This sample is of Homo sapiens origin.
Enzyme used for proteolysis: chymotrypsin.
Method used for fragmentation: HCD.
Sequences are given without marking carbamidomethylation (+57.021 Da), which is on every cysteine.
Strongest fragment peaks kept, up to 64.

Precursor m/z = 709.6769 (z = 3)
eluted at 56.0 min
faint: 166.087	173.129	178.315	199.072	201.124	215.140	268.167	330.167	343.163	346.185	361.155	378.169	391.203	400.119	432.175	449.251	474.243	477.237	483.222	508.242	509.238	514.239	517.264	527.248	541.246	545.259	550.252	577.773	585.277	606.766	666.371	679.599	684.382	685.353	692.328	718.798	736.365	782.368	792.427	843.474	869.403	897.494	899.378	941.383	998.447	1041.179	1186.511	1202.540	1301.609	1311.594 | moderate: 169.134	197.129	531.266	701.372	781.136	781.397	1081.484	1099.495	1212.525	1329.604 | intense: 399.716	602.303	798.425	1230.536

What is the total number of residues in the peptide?
The peptide is 20 residues long.

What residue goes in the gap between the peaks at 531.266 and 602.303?
A difference of 71.037 is observed; it matches alanine (A), residue mass 71.037.

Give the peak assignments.
y3 = 346.19 | y4 = 474.24 | y5 = 531.27 | y6 = 602.30 | y7 = 701.37 | y8 = 798.43 | y8++ = 399.72 | y9 = 897.49 | y9++ = 449.25 | b2 = 201.12 | b3 = 330.17 | b7 = 782.37 | b8 = 869.40 | b9 = 998.45 | b10 = 1099.50 | b10++ = 550.25 | b11 = 1230.54 | b12 = 1329.60 | y5-NH3 = 514.24 | y6-NH3 = 585.28 | y8-NH3 = 781.40 | y8-NH3++ = 391.20 | b10-H2O = 1081.48 | b10-H2O++ = 541.25 | b11-H2O = 1212.53 | b11-H2O++ = 606.77 | b12-H2O = 1311.59 | a2 = 173.13 | a11 = 1202.54 | a12 = 1301.61 | int VP-CO = 169.13 | int VP = 197.13 | int PVA = 268.17

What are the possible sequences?
SLELSDHSETMVPVAGQGRN
Posterior probability: 99%

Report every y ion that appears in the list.
y3, y4, y5, y6, y7, y8 and y9.

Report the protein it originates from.
Low-density lipoprotein receptor-related protein 2 (LRP2, P98164), residues 2077 to 2096.